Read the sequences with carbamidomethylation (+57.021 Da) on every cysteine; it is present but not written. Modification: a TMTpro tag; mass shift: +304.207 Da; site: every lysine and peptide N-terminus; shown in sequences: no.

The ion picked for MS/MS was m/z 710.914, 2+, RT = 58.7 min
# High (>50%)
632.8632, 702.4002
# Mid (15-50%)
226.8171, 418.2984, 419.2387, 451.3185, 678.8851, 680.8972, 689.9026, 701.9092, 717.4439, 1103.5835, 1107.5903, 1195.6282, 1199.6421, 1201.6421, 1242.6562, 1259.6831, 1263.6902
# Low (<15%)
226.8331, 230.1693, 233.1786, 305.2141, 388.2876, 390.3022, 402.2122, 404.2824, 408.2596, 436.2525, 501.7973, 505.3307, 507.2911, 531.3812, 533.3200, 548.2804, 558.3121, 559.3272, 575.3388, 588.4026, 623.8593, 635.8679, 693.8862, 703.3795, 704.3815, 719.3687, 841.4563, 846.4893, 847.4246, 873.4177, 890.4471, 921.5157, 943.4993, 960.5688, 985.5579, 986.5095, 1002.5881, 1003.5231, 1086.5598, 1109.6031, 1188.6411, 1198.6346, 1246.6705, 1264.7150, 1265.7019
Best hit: LLGEERPFR
Conf.: 0.99
Other contenders: none in contention
Mods: only the fixed ones | Backbone bonds with an ion: 7 of 8
Peak identities: {"y3": 419.24, "y4": 575.34, "y5": 704.38, "y7": 890.45, "y8": 1003.52, "b1": 418.30, "b2": 531.38, "b3": 588.40, "b4": 717.44, "b5": 846.49, "b6": 1002.59, "b6++": 501.80, "b8++": 623.86, "y3-NH3": 402.21, "y4-NH3": 558.31, "y7-NH3": 873.42, "y8-NH3": 986.51, "b6-NH3": 985.56, "a1": 390.30, "precursor-H2O++": 701.91, "precursor-NH3++": 702.40, "whole tag": 305.21}

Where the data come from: The protease used was trypsin. Note that the instrument was Orbitrap Fusion Lumos.